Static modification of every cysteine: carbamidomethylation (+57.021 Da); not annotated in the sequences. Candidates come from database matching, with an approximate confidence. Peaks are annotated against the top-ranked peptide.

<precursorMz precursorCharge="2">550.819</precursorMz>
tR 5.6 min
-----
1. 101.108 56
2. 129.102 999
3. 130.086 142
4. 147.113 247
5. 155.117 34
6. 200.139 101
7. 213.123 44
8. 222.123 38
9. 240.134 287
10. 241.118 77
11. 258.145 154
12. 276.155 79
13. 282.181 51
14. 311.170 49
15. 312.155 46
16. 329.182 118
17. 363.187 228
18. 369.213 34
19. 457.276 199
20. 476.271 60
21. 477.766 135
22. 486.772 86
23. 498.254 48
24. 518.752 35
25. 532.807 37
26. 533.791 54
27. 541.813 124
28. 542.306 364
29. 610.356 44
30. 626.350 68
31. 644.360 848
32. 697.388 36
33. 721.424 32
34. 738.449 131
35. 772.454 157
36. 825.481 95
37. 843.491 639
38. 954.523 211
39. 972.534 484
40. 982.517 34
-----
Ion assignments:
- a1, 101.108
- y1-H2O, 129.102
- y1-NH3, 130.086
- y1, 147.113
- int. AK, 200.139
- b2-H2O, 240.134
- b2-NH3, 241.118
- b2, 258.145
- y2, 276.155
- int. PAI, 282.181
- b3-H2O, 311.170
- b3-NH3, 312.155
- b3, 329.182
- y3, 363.187
- int. PAIS, 369.213
- b4, 457.276
- y4, 476.271
- b9(2+), 477.766
- y9(2+), 486.772
- int. PAISE, 498.254
- precursor-H2O(2+), 541.813
- precursor-NH3(2+), 542.306
- y6-H2O, 626.350
- y6, 644.360
- b7-NH3, 721.424
- b7, 738.449
- y7, 772.454
- b8, 825.481
- y8, 843.491
- b9, 954.523
- y9, 972.534
Sequence: KEAKPAISEK, almost certain
Mods: none; Chemical formula: C48H85N13O16; Theoretical neutral mass: 1099.6237 Da; Matched intensity: 95%; Backbone bonds with an ion: 8 of 9; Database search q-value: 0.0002; Protein: Triadin (TRDN, Q13061); Location: 528-537; Precursor neutral mass: 1099.623 Da

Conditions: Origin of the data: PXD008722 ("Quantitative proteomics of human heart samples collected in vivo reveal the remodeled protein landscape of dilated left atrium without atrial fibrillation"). Sample origin: Homo sapiens. Experimental condition: material: right atrium biopsy; clinical group: mitral valve regurgitation; fraction: 6. The protease used was trypsin. Spectra were acquired by HCD fragmentation; the instrument was Q Exactive.